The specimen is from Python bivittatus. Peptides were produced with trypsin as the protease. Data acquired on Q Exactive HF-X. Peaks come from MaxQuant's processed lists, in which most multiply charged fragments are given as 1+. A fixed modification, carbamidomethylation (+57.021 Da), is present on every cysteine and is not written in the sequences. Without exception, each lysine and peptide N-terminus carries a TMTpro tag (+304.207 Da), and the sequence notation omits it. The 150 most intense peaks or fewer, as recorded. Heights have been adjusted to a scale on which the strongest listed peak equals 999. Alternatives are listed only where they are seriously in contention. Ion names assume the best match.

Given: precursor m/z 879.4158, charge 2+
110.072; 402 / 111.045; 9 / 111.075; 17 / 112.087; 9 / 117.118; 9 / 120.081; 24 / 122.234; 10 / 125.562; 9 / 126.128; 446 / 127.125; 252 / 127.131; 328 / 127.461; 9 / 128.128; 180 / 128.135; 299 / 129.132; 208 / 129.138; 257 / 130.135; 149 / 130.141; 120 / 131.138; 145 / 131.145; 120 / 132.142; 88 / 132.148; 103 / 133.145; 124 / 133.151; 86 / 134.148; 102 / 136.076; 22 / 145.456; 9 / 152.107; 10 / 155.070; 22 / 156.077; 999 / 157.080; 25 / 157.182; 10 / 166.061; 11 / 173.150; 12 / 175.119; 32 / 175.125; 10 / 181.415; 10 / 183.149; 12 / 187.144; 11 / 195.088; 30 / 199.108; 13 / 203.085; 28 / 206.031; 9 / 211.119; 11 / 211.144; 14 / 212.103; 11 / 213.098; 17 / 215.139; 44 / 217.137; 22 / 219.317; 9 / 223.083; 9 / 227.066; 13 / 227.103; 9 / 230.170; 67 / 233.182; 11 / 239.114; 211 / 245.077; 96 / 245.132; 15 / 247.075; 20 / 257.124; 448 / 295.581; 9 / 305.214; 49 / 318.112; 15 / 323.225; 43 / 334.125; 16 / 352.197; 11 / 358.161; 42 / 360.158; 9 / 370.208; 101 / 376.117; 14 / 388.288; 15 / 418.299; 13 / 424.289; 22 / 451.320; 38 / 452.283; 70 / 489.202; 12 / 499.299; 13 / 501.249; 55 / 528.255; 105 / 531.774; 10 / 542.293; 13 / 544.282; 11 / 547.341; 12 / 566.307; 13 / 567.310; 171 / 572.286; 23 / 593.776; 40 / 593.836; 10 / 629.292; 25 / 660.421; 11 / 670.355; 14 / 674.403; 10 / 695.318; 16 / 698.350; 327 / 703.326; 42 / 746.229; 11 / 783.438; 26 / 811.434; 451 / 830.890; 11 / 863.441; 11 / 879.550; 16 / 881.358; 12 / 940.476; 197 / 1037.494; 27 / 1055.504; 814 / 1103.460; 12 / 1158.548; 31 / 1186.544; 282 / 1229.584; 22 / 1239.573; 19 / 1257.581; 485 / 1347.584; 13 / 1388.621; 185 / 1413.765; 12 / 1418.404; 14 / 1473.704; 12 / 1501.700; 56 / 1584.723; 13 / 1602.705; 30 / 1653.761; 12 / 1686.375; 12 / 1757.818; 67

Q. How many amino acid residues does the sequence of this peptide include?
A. Its length is 12 residues.

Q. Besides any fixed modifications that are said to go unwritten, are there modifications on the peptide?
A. No, there is none to report.

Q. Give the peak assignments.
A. 156.077 y1 +H; 257.124 y2 +T; 370.208 y3 +L; 501.249 y4 +M; 572.286 y5 +A; 703.326 y6 +M; 452.283 b1 +F; 567.310 b2 +D; 698.350 b3 +M; 811.434 b4 +I; 940.476 b5 +E; 1055.504 b6 +D; 1186.544 b7 +M; 1257.581 b8 +A; 1388.621 b9 +M; 1501.700 b10 +L; 239.114 y2-18; 352.197 y3-18; 1037.494 b6-18; 1239.573 b8-18; 424.289 a1; 670.355 a3; 783.438 a4; 1158.548 a7; 1229.584 a8; 1473.704 a10; 1757.818 prec; 187.144 int(LT-28); 203.085 int(MA); 215.139 int(LT); 217.137 int(MI-28); 227.066 int(ED-18); 245.077 int(ED); 245.132 int(MI); 247.075 int(DM); 318.112 int(DMA); 334.125 int(MAM); 358.161 int(IED); 360.158 int(DMI); 376.117 int(EDM); 489.202 int(DMIE); 110.072 immonium H; 120.081 immonium F; 305.214 tag ion; 126.128 reporter; 127.125 reporter; 127.131 reporter; 128.128 reporter; 128.135 reporter; 129.132 reporter; 129.138 reporter; 130.135 reporter; 130.141 reporter; 131.138 reporter; 131.145 reporter; 132.142 reporter; 132.148 reporter; 133.145 reporter; 133.151 reporter; 134.148 reporter; 111.075 immonium H iso1; 157.080 y1 iso1

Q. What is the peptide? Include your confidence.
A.
1. FDMIEDMAMLTH, 0.99

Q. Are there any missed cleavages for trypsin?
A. None were missed.

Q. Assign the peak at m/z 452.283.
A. m/z 452.283 = b1; the first residue (F), charge 1+.